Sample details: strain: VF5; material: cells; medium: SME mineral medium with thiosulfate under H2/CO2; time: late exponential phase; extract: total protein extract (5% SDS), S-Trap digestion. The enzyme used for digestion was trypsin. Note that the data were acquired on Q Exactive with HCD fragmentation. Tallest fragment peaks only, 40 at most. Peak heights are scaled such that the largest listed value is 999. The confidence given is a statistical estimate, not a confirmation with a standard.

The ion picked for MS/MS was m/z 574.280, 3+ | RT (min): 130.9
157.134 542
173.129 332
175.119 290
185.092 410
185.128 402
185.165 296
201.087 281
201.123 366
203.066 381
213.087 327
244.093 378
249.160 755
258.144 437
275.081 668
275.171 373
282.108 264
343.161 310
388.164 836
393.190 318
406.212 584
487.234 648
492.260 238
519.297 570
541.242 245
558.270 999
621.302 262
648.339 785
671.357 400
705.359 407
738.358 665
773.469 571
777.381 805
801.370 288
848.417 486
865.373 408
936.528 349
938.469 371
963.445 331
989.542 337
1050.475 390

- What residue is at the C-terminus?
  K, that is, lysine.

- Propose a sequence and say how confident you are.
  NC(cam)IVALSDAEELMQK
Assignment confidence: 0.99

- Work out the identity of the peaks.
  * 275.171 = y2
* 406.212 = y3
* 519.297 = y4
* 648.339 = y5
* 777.381 = y6
* 848.417 = y7
* 963.445 = y8
* 1050.475 = y9
* 275.081 = b2
* 388.164 = b3
* 487.234 = b4
* 558.270 = b5
* 671.357 = b6
* 258.144 = y2-NH3
* 541.242 = b5-NH3
* 157.134 = int AL-CO
* 173.129 = int LS-CO
* 185.128 = int AL
* 201.087 = int AE
* 201.123 = int LS
* 203.066 = int SD

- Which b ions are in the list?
  b2, b3, b4, b5 and b6.

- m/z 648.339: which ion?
  The m/z 648.339 peak is y5, meaning the last 5 residues (ELMQK), charge 1+.

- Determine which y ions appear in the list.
  y2, y3, y4, y5, y6, y7, y8 and y9.